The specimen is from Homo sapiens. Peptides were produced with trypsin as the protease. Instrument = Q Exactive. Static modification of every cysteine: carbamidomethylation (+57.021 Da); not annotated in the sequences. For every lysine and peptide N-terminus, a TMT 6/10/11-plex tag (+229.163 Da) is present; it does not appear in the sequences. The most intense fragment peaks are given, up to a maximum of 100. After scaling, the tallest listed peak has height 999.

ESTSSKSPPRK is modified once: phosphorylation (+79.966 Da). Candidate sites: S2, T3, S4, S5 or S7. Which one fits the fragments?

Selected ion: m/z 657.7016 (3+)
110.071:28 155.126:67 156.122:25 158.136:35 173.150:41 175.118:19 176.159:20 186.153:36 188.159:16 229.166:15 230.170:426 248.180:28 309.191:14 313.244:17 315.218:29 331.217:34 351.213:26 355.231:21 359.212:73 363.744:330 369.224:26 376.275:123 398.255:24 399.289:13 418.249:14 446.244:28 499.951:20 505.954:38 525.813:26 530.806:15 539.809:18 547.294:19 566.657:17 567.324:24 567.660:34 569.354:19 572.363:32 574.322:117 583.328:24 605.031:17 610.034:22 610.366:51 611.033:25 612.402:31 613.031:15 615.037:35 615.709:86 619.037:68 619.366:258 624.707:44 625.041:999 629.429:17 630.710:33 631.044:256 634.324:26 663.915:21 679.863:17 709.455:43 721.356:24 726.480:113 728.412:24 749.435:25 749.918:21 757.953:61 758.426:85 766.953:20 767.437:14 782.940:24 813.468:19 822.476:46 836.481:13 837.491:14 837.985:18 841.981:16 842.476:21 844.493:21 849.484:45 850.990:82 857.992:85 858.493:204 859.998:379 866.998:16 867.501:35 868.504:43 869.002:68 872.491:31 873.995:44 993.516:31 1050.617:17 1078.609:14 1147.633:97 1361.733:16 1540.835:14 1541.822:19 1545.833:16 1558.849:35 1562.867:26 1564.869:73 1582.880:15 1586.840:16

The signal assigned to b_6 2+ at 539.809, b_5 at 721.356 and b_6 at 1078.609 is compatible with S7 and not with S5. b_6 2+ at 539.809, b_4 at 634.324 and b_5 at 721.356 can be explained by S7 but not by S4. Looking at b_3 at 547.294, b_4 at 634.324 and b_5 at 721.356, the match is with S7, not with T3. The modification is on S7: ESTSSKS[Phospho]PPRK.

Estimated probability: 99%
Marked peaks:
230.17	intact tag
315.22	y_3 2+
331.22	a_1
351.21	internal-PPR
355.23	y_4-NH3 2+
359.21	b_1
363.74	y_4 2+
376.28	y_1
398.26	y_5-H3PO4 2+
418.25	a_2
446.24	b_2
530.81	b_6-H2O 2+
539.81	b_6 2+
547.29	b_3
574.32	b_7-H3PO4 2+
612.40	y_3-NH3
625.04	prec-H3PO4 3+
629.43	y_3
634.32	b_4
663.92	y_8-H3PO4 2+
709.46	y_4-NH3
721.36	b_5
726.48	y_4
757.95	y_10-H3PO4 2+
1050.62	a_6
1078.61	b_6
1147.63	b_7-H3PO4